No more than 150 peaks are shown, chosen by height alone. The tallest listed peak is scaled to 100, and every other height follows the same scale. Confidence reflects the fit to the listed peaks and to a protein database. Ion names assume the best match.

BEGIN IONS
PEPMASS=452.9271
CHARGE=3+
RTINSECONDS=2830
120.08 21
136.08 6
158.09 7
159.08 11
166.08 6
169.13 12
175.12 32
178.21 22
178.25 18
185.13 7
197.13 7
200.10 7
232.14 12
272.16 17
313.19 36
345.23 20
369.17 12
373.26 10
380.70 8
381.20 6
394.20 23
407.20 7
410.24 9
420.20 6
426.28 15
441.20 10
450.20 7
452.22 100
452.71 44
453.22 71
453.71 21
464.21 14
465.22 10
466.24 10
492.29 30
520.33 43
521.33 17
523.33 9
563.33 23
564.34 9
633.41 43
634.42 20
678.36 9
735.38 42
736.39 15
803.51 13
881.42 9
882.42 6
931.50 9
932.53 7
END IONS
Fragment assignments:
imm. F: 120.08
y1-NH3: 158.09
y1: 175.12
b2: 185.13
int(AQ): 200.10
y2: 232.14
b3: 313.19
y3: 345.23
int(AQIP): 410.24
b4: 426.28
y4: 492.29
b5: 523.33
y5: 563.33
y6: 678.36
y7: 735.38
y7 13C: 736.39
y9: 931.50
Hits:
#1 IAQIPVGDAFLGR - almost certain
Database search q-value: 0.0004
Order not fixed by the main ion series: I1-A2

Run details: Sample source (organism): Pyropia haitanensis. The study asks how the intertidal red alga Neoporphyra haitanensis responds at the protein level to desiccation and rehydration cycling. Thalli were air-dried to set relative water contents and then rehydrated. These runs compare fully hydrated thalli with thalli dried to 5% relative water content, using label-free proteomics. Sample details: material: thalli; treatment: desiccation to 5% relative water content. Protein digestion was performed with trypsin. Instrument: Orbitrap Fusion Lumos, HCD.